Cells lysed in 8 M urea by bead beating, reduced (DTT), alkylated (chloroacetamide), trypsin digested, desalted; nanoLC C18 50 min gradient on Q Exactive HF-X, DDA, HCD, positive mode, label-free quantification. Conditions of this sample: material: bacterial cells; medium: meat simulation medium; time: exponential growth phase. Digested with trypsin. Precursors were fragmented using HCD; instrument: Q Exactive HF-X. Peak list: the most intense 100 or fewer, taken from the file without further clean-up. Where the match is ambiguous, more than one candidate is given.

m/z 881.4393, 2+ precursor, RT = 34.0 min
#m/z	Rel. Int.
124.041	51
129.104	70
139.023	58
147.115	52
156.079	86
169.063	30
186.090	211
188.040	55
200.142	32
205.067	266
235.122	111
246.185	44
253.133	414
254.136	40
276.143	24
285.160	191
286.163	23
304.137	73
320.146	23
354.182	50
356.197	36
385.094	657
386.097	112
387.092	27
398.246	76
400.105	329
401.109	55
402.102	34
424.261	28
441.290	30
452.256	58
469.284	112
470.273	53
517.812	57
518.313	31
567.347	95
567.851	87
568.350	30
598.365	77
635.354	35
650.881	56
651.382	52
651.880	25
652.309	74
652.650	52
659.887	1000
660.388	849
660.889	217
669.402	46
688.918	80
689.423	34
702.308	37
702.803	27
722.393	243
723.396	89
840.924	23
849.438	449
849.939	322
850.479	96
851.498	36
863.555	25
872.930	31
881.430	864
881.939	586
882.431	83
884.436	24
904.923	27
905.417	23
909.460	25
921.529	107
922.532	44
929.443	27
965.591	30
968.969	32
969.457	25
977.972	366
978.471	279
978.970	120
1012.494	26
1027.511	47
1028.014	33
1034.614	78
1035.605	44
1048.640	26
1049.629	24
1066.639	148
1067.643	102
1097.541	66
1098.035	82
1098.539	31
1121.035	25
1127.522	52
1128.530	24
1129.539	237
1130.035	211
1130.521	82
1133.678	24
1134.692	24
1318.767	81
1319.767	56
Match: ARENGENIQDEM(+15.99)LVK
Reliability: 90%
Calculated monoisotopic mass: 1760.8363 Da
Precursor error: +15.7 ppm
Matched intensity: 10%
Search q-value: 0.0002
From protein: ATP synthase subunit b (atpF, A0AAW9JYK0)
Location: 87-101
Order taken from the database: A1-I8, E11-M12
Peak identities:
y1 147.115
y2 246.185
y5 635.354
b8 884.436
b9 1012.494
b10 1127.522
b12^2 702.308
y1-H2O 129.104
p-CH4SO^2 849.438
p-NH3^2 872.930
p-CH4SO^2 13C 849.939
b10 13C 1128.530